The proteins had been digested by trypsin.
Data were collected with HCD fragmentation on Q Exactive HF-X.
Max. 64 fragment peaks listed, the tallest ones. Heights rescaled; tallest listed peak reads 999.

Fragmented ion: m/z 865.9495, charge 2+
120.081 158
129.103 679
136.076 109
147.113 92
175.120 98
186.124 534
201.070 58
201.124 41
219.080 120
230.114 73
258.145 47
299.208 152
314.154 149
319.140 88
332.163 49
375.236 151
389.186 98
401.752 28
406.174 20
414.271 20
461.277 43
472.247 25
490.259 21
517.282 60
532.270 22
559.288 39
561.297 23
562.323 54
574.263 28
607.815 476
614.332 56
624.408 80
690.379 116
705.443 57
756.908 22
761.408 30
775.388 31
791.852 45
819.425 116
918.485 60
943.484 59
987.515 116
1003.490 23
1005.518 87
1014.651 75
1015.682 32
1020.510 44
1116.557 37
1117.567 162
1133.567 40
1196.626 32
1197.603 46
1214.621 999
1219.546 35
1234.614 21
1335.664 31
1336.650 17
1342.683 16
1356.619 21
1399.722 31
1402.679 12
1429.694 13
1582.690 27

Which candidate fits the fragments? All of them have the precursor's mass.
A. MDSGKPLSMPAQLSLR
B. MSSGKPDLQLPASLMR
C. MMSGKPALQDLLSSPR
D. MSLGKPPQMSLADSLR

Selected: D, MSLGKPPQMSLADSLR.

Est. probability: 99%
Labelled peaks:
175.120,y1
186.124,GK internal
201.070,b2-H2O
201.124,SL internal
219.080,b2
258.145,SLG internal
299.208,LGK internal
314.154,b3-H2O
332.163,b3
375.236,y3
389.186,b4
472.247,y4-H2O
490.259,y4
517.282,b5
559.288,y10++
561.297,y5
607.815,y11++
614.332,b6
756.908,y14++
761.408,y7
1003.490,y9-NH3
1020.510,y9
1117.567,y10
1196.626,y11-H2O
1197.603,y11-NH3
1214.621,y11
1399.722,y13